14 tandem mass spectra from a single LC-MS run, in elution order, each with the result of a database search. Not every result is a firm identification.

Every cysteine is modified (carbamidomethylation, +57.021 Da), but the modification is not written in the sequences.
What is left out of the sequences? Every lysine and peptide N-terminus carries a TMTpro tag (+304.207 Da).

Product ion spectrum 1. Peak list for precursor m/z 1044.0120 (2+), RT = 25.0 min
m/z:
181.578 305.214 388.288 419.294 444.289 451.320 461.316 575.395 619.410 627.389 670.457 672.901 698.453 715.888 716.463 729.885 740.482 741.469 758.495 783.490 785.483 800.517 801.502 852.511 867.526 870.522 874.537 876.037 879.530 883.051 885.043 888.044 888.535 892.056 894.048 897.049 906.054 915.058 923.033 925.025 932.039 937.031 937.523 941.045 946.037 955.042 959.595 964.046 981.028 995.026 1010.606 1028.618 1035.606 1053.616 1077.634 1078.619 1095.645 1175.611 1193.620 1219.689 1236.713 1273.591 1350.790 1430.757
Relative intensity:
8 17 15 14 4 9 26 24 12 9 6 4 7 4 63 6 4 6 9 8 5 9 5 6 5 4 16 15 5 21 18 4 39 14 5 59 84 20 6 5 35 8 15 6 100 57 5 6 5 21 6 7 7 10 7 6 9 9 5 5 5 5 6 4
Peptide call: RPS(ph)RS(ph)RS(ph)PPAK [0.90]
Matched intensity: 19%
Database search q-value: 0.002
Interpreted peaks:
cleaved tag 305.214
y1+ 451.320
b1+ 461.316
y3+ 619.410
b3-H3PO4+ 627.389
y4-H2O+ 698.453
y4+ 716.463
b4-H3PO4+ 783.490
y5-H3PO4+ 785.483
precursor-H3PO4++ 995.026
b7-H3PO4+ 1273.591

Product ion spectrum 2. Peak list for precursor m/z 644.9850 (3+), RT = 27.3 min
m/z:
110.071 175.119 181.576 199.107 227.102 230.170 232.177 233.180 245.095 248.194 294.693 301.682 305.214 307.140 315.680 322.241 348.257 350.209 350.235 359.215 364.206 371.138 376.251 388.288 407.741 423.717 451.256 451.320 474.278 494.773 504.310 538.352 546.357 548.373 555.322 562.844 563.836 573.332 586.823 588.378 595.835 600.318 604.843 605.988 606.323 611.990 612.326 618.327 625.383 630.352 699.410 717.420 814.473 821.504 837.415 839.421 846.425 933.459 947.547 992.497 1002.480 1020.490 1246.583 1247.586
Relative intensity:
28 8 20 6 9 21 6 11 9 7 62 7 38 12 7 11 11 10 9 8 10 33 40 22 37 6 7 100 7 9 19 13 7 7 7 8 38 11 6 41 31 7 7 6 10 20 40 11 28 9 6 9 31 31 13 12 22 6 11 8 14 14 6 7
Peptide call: AQS(ph)GTDSSPEHK at M+1 [0.95]; or AQSGT(ph)DSSPEHK at M+1 [0.05]
The fragments leave the site open.
Matched intensity: 56%
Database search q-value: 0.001
Interpreted peaks (top candidate):
immonium H 110.071
PE-CO internal 199.107
PE internal 227.102
y2++ 294.693
cleaved tag 305.214
a1+ 348.257
y3-H2O++ 350.209
y3++ 359.215
b1+ 376.251
y4++ 407.741
y5++ 451.256
y1+ 451.320
y6++ 494.773
b2+ 504.310
b3-H3PO4+ 573.332
y2+ 588.378
precursor-H3PO4+++ 611.990
precursor-H3PO4+++ isotope 612.326
b4-H3PO4+ 630.352
y3-H2O+ 699.410
y3+ 717.420
y4+ 814.473
b6-H3PO4+ 846.425
b7-H3PO4+ 933.459
b8-H3PO4+ 1020.490
b10-H3PO4+ 1246.583
b10-H3PO4+ isotope 1247.586

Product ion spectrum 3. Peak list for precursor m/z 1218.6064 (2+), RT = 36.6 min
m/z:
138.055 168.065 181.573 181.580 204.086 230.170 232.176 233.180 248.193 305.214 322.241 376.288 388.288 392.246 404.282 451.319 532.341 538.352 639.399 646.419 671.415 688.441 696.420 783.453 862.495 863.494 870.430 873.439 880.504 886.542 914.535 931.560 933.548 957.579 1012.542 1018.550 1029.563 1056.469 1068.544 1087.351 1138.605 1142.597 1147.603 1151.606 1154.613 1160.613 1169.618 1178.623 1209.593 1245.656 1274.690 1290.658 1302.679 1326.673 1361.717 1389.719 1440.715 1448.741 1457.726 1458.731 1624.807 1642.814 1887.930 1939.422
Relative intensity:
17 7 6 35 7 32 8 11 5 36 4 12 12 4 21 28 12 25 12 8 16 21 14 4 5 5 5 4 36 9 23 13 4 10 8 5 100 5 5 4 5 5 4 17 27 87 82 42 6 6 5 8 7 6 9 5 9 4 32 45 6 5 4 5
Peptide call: VQRPEDASGGSS(ph)PSGTSK at M+1 [0.75]; or VQRPEDAS(ph)GGSSPSGTSK at M+1 [0.15]; or VQRPEDASGGS(ph)SPSGTSK at M+1 [0.05]
The fragments leave the site open.
Interpreted peaks (top candidate):
cleaved tag 305.214
a1+ 376.288
b1+ 404.282
y1+ 451.319
b2+ 532.341
y2+ 538.352
y3+ 639.399
b3-NH3+ 671.415
b3+ 688.441
y4+ 696.420
y5+ 783.453
y6-H2O+ 862.495
y6-H2O+ isotope 863.494
y6+ 880.504
a5+ 886.542
b5+ 914.535
b6-NH3+ 1012.542
b6+ 1029.563
b8-H2O+ 1169.618
precursor-NH3++ 1209.593
b12-H3PO4+ 1457.726
b12-H3PO4+ isotope 1458.731

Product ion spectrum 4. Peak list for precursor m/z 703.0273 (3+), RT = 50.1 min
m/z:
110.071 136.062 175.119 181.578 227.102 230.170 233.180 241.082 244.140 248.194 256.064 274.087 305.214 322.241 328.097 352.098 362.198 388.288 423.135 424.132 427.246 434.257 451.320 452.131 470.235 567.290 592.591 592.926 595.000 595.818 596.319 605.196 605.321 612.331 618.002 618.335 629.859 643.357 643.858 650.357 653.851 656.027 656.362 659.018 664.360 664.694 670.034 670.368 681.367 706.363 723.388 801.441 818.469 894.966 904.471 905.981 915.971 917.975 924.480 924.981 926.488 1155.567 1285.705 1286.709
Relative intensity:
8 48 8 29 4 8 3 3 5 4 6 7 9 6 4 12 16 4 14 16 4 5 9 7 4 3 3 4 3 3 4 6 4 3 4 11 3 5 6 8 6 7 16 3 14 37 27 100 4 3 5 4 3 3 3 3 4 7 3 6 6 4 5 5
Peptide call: ELRDLQPEPRPES(ph)R at M+1 [0.90]
Matched intensity: 36%
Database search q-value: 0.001
Interpreted peaks:
y1+ 175.119
y2-H3PO4+ 244.140
cleaved tag 305.214
y6-H3PO4++ 362.198
b1+ 434.257
y4-H3PO4+ 470.235
y10-H3PO4++ 595.818
y10-H3PO4++ isotope 596.319
b8++ 643.357
b8++ isotope 643.858
precursor-H3PO4+++ 670.034
precursor-H3PO4+++ isotope 670.368
y6-H3PO4+ 723.388
b4-NH3+ 801.441
b4+ 818.469
b8+ 1285.705
b8+ isotope 1286.709

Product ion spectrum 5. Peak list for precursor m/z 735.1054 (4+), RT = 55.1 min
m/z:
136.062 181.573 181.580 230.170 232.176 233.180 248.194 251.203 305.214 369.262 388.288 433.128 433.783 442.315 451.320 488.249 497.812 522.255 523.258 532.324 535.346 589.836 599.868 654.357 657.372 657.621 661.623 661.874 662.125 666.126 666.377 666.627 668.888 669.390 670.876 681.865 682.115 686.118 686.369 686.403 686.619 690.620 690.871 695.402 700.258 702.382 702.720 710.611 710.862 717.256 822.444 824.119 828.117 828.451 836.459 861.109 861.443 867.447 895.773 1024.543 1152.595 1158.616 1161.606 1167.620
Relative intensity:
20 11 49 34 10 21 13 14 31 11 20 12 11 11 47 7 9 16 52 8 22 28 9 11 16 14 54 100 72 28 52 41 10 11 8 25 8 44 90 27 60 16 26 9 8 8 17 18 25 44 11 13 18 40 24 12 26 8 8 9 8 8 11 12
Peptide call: KEQS(ph)DES(ph)S(ph)EGEKK [0.90]
Matched intensity: 17%
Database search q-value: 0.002
Interpreted peaks:
cleaved tag 305.214
b1++ 369.262
b2++ 433.783
y2++ 442.315
y1+ 451.320
b3++ 497.812
b4-H3PO4++ 532.324
y4++ 535.346
b5-H3PO4++ 589.836
y5++ 599.868
b6-H3PO4++ 654.357
precursor-H3PO4++++ 710.611
precursor-H3PO4++++ isotope 710.862
b4+ 1161.606

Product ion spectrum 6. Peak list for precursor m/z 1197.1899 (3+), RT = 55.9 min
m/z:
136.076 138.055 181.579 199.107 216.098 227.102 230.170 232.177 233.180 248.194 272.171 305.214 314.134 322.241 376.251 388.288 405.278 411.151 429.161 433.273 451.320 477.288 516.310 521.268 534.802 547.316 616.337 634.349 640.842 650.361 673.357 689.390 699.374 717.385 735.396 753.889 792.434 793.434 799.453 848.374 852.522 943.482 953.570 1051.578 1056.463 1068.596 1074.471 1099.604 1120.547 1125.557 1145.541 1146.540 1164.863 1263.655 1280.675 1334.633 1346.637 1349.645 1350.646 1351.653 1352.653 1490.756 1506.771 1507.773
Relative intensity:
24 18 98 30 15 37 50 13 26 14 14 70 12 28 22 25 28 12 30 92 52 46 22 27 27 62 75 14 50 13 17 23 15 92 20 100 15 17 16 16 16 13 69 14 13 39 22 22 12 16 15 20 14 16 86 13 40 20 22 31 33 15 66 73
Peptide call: QNST(ph)PESDYDNTACDPEPDDTGSTRK at M+1 [0.45]; or QNSTPES(ph)DYDNTACDPEPDDTGSTRK at M+1 [0.30]; or QNSTPESDYDNT(ph)ACDPEPDDTGSTRK at M+1 [0.05]
The fragments leave the site open.
Interpreted peaks (top candidate):
immonium Y 136.076
PE-CO internal 199.107
NT internal 216.098
PE internal 227.102
cleaved tag 305.214
PES internal 314.134
a1+ 405.278
PESD internal 429.161
b1+ 433.273
y1+ 451.320
y6++ 477.288
y7++ 534.802
b2+ 547.316
b3-H2O+ 616.337
b3+ 634.349
y9++ 640.842
b4-H3PO4+ 717.385
y11++ 753.889
y5+ 852.522
b6-H3PO4+ 943.482
y6+ 953.570
y7-NH3+ 1051.578
y7+ 1068.596
b8-H3PO4+ 1145.541
b8-H3PO4+ isotope 1146.540
y9-NH3+ 1263.655
y9+ 1280.675
y11+ 1506.771
y11+ isotope 1507.773

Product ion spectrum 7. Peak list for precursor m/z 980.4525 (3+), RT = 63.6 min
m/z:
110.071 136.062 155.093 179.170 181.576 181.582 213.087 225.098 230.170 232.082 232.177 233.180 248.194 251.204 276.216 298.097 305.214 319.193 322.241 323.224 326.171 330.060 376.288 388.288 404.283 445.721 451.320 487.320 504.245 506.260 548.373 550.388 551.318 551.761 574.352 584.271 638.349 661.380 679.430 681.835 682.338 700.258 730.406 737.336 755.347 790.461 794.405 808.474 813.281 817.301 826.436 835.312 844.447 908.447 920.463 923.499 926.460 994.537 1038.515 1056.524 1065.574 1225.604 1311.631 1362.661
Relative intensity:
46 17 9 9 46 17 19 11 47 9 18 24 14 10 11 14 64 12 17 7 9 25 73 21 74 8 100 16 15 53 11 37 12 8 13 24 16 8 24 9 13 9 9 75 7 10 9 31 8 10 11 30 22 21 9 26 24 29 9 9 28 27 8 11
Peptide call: VM(ox)SSS(ph)NPDLTGSHCAADEEVK at M+1 [0.25]; or VM(ox)SSSNPDLTGS(ph)HCAADEEVK at M+1 [0.25]; or VM(ox)SSSNPDLT(ph)GSHCAADEEVK at M+1 [0.25]; or VM(ox)SS(ph)SNPDLTGSHCAADEEVK at M+1 [0.25]
The fragments leave the site open.
Interpreted peaks (top candidate):
immonium H 110.071
PD internal 213.087
SH internal 225.098
HC internal 298.097
cleaved tag 305.214
PDL internal 326.171
a1+ 376.288
b1+ 404.283
y1+ 451.320
b2-CH4SO+ 487.320
y2+ 550.388
b2+ 551.318
b3-CH4SO+ 574.352
b3+ 638.349
b4-CH4SO+ 661.380
y3+ 679.430
y9++ 681.835
y9++ isotope 682.338
y4-H2O+ 790.461
b5-H3PO4+ 794.405
y4+ 808.474
b6-H3PO4+ 908.447
y5+ 923.499
y6+ 994.537
y7+ 1065.574
y8+ 1225.604
y9+ 1362.661

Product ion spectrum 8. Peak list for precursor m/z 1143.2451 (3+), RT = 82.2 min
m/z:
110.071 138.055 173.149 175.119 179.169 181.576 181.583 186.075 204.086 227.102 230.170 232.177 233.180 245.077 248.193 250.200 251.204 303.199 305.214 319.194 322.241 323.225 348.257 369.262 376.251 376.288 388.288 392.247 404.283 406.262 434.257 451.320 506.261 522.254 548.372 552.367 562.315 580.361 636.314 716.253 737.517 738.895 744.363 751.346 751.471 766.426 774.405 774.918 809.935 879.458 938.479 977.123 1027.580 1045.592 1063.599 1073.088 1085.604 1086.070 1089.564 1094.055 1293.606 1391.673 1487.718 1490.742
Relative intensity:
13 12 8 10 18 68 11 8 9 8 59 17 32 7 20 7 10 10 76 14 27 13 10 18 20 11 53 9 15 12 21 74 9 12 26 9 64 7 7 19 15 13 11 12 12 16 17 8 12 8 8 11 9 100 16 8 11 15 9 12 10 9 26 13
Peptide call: AADPDLS(ph)PVKQEPPGPEEDGEEK at M+1 [0.90]
Matched intensity: 25%
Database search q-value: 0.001
Interpreted peaks:
cleaved tag 305.214
a1+ 348.257
b1+ 376.251
y1+ 451.320
b3+ 562.315
y2+ 580.361
y11++ 744.363
y4+ 766.426
y9+ 1293.606
y11+ 1487.718

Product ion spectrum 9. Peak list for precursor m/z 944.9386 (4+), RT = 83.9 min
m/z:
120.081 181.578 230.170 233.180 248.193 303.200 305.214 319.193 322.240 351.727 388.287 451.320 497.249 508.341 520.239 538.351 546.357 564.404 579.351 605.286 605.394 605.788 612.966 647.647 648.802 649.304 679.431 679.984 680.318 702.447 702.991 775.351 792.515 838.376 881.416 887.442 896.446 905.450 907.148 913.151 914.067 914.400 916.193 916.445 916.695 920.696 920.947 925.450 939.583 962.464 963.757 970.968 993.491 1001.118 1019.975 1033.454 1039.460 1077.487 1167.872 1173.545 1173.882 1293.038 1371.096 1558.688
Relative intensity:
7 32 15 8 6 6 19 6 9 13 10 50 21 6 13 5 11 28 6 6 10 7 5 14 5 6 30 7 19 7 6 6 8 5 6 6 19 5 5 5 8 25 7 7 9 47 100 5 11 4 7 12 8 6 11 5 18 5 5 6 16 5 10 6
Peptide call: SSGGREDSESPGTQRSN(deam)SSEAS(ph)SGDFLDLK [0.45]; or SSGGREDSESPGTQ(deam)RSNSSEAS(ph)SGDFLDLK [0.25]
Interpreted peaks (top candidate):
immonium F 120.081
cleaved tag 305.214
y1+ 451.320
b7++ 497.249
y2+ 564.404
b9++ 605.286
b9++ isotope 605.788
b10++ 648.802
b10++ isotope 649.304
y3+ 679.431
b17+++ 679.984
y4+ 792.515
y5+ 939.583
b7+ 993.491

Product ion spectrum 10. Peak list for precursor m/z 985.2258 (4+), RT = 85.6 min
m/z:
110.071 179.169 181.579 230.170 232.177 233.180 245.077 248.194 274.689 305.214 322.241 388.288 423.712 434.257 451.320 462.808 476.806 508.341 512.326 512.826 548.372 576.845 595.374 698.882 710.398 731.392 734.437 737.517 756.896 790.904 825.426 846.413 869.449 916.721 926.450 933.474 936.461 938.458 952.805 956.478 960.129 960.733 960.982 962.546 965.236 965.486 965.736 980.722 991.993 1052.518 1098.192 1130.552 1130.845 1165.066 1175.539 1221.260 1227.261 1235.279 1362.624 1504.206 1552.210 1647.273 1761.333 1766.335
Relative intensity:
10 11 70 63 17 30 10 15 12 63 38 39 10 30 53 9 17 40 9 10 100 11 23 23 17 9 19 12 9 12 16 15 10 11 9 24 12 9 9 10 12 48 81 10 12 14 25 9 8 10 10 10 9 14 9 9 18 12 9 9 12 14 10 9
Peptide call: KSGAAEEDDS(ph)GVEVYYREGEDEVGEPK at M+1 [0.85]
Matched intensity: 30%
Interpreted peaks:
y2++ 274.689
cleaved tag 305.214
y1+ 451.320
b4++ 476.806
b5++ 512.326
b5++ isotope 512.826
y2+ 548.372
b6++ 576.845
b8++ 698.882
y4+ 734.437
b1+ 737.517
b10-H3PO4++ 790.904
b13-H3PO4++ 933.474
y6+ 962.546
precursor-NH3++++ 980.722

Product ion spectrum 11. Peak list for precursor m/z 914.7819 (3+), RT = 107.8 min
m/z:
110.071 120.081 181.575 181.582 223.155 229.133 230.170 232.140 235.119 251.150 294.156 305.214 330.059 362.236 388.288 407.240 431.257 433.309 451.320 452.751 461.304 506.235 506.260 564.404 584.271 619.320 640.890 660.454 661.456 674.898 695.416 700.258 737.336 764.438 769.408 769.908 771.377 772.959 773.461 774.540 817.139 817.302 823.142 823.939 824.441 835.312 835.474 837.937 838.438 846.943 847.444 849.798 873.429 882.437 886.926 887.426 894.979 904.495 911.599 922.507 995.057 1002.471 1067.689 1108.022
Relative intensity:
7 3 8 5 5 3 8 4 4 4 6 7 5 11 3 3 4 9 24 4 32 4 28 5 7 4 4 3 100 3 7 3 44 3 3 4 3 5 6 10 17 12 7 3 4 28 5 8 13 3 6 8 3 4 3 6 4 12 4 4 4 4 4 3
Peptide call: GVPHS(ph)AS(ph)PVS(ph)PDGVHIPLK [0.95]
Matched intensity: 48%
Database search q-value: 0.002
Interpreted peaks:
immonium H 110.071
HI-CO internal 223.155
PH internal 235.119
HI internal 251.150
GVH internal 294.156
cleaved tag 305.214
b1+ 362.236
GVHI internal 407.240
a2+ 433.309
y1+ 451.320
b2+ 461.304
PDGVH internal 506.235
y2+ 564.404
PDGVHI internal 619.320
y3+ 661.456
y10-H3PO4++ 674.898
b4+ 695.416
b5-H3PO4+ 764.438
y12-H3PO4++ 772.959
y12-H3PO4++ isotope 773.461
y4+ 774.540
b6-H3PO4+ 835.474
y5+ 911.599
b7-H3PO4+ 1002.471
y7+ 1067.689

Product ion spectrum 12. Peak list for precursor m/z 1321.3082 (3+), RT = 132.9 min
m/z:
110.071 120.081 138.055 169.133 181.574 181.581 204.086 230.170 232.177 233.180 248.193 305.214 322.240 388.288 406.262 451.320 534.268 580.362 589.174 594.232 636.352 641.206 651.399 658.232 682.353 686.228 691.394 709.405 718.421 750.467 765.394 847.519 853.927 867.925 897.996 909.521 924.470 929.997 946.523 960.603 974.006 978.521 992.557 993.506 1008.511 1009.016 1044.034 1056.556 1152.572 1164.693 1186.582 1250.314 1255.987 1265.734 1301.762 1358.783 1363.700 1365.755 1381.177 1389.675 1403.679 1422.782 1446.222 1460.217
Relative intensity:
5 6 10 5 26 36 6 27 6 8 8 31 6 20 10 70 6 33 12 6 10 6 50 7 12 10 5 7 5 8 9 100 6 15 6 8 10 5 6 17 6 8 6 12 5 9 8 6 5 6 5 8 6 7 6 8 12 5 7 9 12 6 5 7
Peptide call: TTEELDRVDQNELVSAS(ph)ES(ph)QTGFLPVAEK at M+1 [0.45]; or TTEELDRVDQNELVS(ph)ASES(ph)QTGFLPVAEK at M+1 [0.25]; or TTEELDRVDQNELVS(ph)AS(ph)ESQTGFLPVAEK at M+1 [0.20]
The fragments leave the site open.
Interpreted peaks (top candidate):
immonium F 120.081
cleaved tag 305.214
b1+ 406.262
y1+ 451.320
y2+ 580.362
b3+ 636.352
y3+ 651.399
b9++ 682.353
y4+ 750.467
b4+ 765.394
y5+ 847.519
b12++ 867.925
b13++ 924.470
y6+ 960.603
b14++ 974.006
b6+ 993.506
b15-H2O++ 1008.511
b15-H2O++ isotope 1009.016
b16-H2O++ 1044.034
y8+ 1164.693
y19-H3PO4++ 1186.582
y9+ 1265.734
b9+ 1363.700

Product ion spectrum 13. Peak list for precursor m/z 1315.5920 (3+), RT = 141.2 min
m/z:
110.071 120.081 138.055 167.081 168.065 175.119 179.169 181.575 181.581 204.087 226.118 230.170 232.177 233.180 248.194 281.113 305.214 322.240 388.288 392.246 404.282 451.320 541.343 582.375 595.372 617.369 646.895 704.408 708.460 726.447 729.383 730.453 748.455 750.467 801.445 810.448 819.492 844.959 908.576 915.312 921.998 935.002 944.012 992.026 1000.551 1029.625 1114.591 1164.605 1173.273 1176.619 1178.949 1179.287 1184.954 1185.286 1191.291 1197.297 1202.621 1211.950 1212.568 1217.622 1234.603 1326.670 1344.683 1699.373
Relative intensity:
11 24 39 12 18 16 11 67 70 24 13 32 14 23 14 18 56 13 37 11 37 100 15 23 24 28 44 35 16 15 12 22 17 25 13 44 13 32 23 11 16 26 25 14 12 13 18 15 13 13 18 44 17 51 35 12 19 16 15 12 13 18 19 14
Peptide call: SRSLS(ph)NSNPDIS(ph)GT(ph)PTS(ph)PDDEVRSIIGSK [0.60]; or SRSLSNS(ph)NPDIS(ph)GT(ph)PTS(ph)PDDEVRSIIGSK [0.35]
The fragments leave the site open.
Interpreted peaks (top candidate):
cleaved tag 305.214
b1+ 392.246
y1+ 451.320
y8++ 582.375
y3+ 595.372
b3-H2O+ 617.369
y9++ 646.895
y10++ 704.408
y4+ 708.460
b11-H3PO4++ 729.383
b4-H2O+ 730.453
b4+ 748.455
y12-H2O++ 801.445
y12++ 810.448
y13-H3PO4++ 844.959
y6+ 908.576
y15-H3PO4++ 944.012
b8-H2O+ 1212.568
b10-H3PO4+ 1344.683

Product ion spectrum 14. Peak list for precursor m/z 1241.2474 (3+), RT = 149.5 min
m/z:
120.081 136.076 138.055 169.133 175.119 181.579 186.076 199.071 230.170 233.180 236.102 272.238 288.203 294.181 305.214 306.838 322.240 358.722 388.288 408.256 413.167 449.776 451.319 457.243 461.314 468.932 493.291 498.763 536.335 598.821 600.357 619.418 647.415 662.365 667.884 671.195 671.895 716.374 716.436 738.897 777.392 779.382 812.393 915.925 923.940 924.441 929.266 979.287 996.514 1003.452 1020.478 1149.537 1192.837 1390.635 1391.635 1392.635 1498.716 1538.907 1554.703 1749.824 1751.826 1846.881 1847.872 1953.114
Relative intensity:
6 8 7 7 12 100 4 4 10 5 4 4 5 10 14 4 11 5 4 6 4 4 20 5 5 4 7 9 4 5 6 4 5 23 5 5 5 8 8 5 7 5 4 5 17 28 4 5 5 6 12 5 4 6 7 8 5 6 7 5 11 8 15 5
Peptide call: RSVS(ph)VT(ph)SITS(ph)TVLPPVYNQQNEDTCIIR [0.40]; or RSVS(ph)VT(ph)SITST(ph)VLPPVYNQQNEDTCIIR [0.20]; or RSVS(ph)VT(ph)SIT(ph)STVLPPVYNQQNEDTCIIR [0.20]
The fragments leave the site open.
Interpreted peaks (top candidate):
immonium Y 136.076
y1+ 175.119
y2+ 288.203
PPV internal 294.181
cleaved tag 305.214
b4-H3PO4++ 358.722
b5-H3PO4++ 408.256
b5++ 457.243
b1+ 461.314
b6-H3PO4++ 498.763
b8-H3PO4++ 598.821
a3+ 619.418
b3+ 647.415
y5+ 662.365
b4-H3PO4+ 716.436
y6+ 777.392
y15++ 923.940
y15++ isotope 924.441
b6-H3PO4+ 996.514
y8-NH3+ 1003.452
y8+ 1020.478
y11+ 1390.635
y11+ isotope 1391.635
y11+ 2nd isotope 1392.635
y14+ 1749.824
y15+ 1846.881
y15+ isotope 1847.872

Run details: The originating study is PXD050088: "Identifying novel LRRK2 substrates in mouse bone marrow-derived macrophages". The biological material was derived from Mus musculus. Experimental condition: material: bone marrow-derived macrophages. Proteolysis: trypsin. Instrument: Orbitrap Eclipse (fragmentation by HCD).